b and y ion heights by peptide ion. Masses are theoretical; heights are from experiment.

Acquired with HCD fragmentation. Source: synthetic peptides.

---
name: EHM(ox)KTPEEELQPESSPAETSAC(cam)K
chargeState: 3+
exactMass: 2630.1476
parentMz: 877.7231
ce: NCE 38
mz_array: [147.113, 267.109, 307.143, 378.181, 414.144, 432.200, 435.195, 465.213, 564.237, 566.260, 643.287, 695.303, 696.309, 766.340, 863.393, 950.425, 1037.457, 1166.499, 1263.552]
intensity_array: [12, 52, 47, 21, 19, 13, 10, 34, 16, 46, 15, 33, 10, 15, 100, 29, 46, 13, 67]
ion: ["y1", "b2", "y2", "y3", "b3", "y8++", "b7++", "y4", "b9++", "y5", "b5", "y6", "y13++", "y7", "y8", "y9", "y10", "y11", "y12"]

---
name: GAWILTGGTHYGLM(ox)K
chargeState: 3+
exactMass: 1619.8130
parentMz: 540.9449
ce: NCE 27
mz_array: [129.066, 147.113, 294.148, 315.145, 382.692, 407.232, 428.229, 433.215, 461.726, 464.254, 490.237, 540.761, 579.291, 597.303, 627.317, 642.361, 653.845, 664.343, 746.884, 764.376, 865.424, 922.445, 979.467, 1080.514, 1193.598]
intensity_array: [3, 3, 2, 31, 1, 1, 10, 1, 3, 4, 16, 65, 1, 100, 4, 1, 47, 1, 12, 3, 1, 1, 5, 7, 2]
ion: ["b2", "y1", "y2", "b3", "y6++", "y3", "b4", "y7++", "y8++", "y4", "y9++", "y10++", "b11++", "y11++", "y5", "b6", "y12++", "b13++", "y13++", "y6", "y7", "y8", "y9", "y10", "y11"]

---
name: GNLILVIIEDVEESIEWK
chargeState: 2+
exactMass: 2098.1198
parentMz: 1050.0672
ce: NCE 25
mz_array: [285.156, 398.240, 511.324, 610.392, 723.476, 836.560, 920.436, 1134.531, 1263.574, 1376.658, 1489.742, 1588.810, 1701.895]
intensity_array: [14, 20, 40, 50, 21, 17, 20, 22, 68, 89, 100, 64, 25]
ion: ["b3", "b4", "b5", "b6", "b7", "b8", "y7", "y9", "y10", "y11", "y12", "y13", "y14"]

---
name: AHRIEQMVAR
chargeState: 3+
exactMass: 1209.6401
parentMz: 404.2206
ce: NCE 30
mz_array: [175.119, 183.106, 209.103, 239.648, 246.156, 304.169, 345.224, 365.204, 368.198, 433.719, 476.265, 501.779, 570.309, 604.324, 607.331, 733.366, 735.390, 846.450, 866.430]
intensity_array: [53, 11, 65, 3, 40, 22, 74, 22, 46, 6, 71, 100, 68, 28, 29, 10, 25, 9, 6]
ion: ["y1", "b3++", "b2", "b4++", "y2", "b5++", "y3", "b3", "b6++", "b7++", "y4", "y8++", "y9++", "y5", "b5", "y6", "b6", "y7", "b7"]

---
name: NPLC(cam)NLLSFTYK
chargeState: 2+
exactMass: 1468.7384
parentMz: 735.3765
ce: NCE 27
mz_array: [147.113, 212.103, 310.176, 325.187, 411.224, 485.218, 558.292, 573.287, 599.261, 629.829, 645.324, 678.355, 712.345, 758.408, 825.429, 871.492, 912.461, 985.535, 1059.529, 1145.566, 1160.577, 1258.650, 1355.703]
intensity_array: [11, 28, 20, 50, 22, 13, 18, 8, 5, 10, 56, 100, 12, 48, 8, 23, 3, 47, 1, 94, 1, 22, 1]
ion: ["y1", "b2", "y2", "b3", "y3", "b4", "y4", "y9++", "b5", "y10++", "y5", "y11++", "b6", "y6", "b7", "y7", "b8", "y8", "b9", "y9", "b10", "y10", "y11"]

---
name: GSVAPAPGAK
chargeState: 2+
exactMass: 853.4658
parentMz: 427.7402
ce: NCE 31
mz_array: [145.061, 147.113, 218.150, 244.129, 270.661, 275.171, 315.166, 372.224, 443.261, 540.314, 611.351, 710.420]
intensity_array: [3, 8, 4, 36, 15, 4, 4, 100, 10, 67, 25, 3]
ion: ["b2", "y1", "y2", "b3", "y6++", "y3", "b4", "y4", "y5", "y6", "y7", "y8"]

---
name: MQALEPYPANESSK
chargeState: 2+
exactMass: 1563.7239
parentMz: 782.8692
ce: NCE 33
mz_array: [147.113, 234.145, 260.106, 321.177, 331.143, 366.680, 444.228, 448.211, 450.219, 496.738, 564.262, 573.270, 635.299, 732.352, 895.416, 992.468, 1121.511, 1234.595, 1305.632]
intensity_array: [7, 2, 74, 7, 84, 3, 8, 2, 6, 2, 10, 6, 3, 96, 11, 100, 15, 9, 13]
ion: ["y1", "y2", "b2", "y3", "b3", "y7++", "b4", "y8++", "y4", "y9++", "y5", "b5", "y6", "y7", "y8", "y9", "y10", "y11", "y12"]

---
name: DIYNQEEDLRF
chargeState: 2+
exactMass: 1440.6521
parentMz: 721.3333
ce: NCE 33
mz_array: [166.086, 229.118, 322.187, 392.182, 435.271, 550.298, 679.341, 808.384, 936.442, 1050.485, 1213.548]
intensity_array: [84, 59, 26, 9, 100, 23, 44, 54, 45, 52, 36]
ion: ["y1", "b2", "y2", "b3", "y3", "y4", "y5", "y6", "y7", "y8", "y9"]

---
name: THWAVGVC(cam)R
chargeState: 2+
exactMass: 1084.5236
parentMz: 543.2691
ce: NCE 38
mz_array: [175.119, 239.114, 425.193, 491.239, 492.745, 496.230, 590.308, 661.345, 847.424]
intensity_array: [20, 79, 16, 16, 2, 2, 20, 61, 100]
ion: ["y1", "b2", "b3", "y4", "y8++", "b4", "y5", "y6", "y7"]

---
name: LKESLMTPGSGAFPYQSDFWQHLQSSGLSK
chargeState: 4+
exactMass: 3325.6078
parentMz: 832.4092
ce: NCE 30
mz_array: [147.113, 234.145, 404.250, 478.762, 491.282, 578.314, 669.990, 702.385, 706.373, 709.365, 719.013, 766.878, 803.433, 810.394, 819.457, 842.068, 874.421, 874.424, 955.955, 957.507, 1004.482, 1078.016, 1084.575, 1172.598, 1270.654, 1319.666]
intensity_array: [3, 14, 7, 3, 8, 16, 37, 7, 12, 4, 9, 3, 16, 24, 13, 4, 18, 18, 21, 12, 100, 11, 7, 20, 4, 11]
ion: ["y1", "y2", "y4", "y9++", "y5", "y6", "y17+++", "b6", "y7", "y12++", "y18+++", "y13++", "b7", "y14++", "y8", "y23+++", "b23+++", "y15++", "y16++", "b9", "y17++", "y18++", "y10", "b12", "y11", "b13"]

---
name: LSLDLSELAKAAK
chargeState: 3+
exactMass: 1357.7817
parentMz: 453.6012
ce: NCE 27
mz_array: [147.113, 201.123, 218.150, 289.187, 301.205, 365.727, 409.243, 417.282, 429.234, 465.785, 488.319, 523.298, 571.327, 579.840, 601.403, 623.356, 730.446, 758.393, 817.478, 930.562, 1045.589]
intensity_array: [7, 51, 4, 7, 2, 1, 11, 7, 5, 28, 14, 48, 4, 76, 16, 100, 16, 1, 47, 12, 18]
ion: ["y1", "b2", "y2", "y3", "y6++", "y7++", "y8++", "y4", "b4", "y9++", "y5", "y10++", "b11++", "y11++", "y6", "y12++", "y7", "b7", "y8", "y9", "y10"]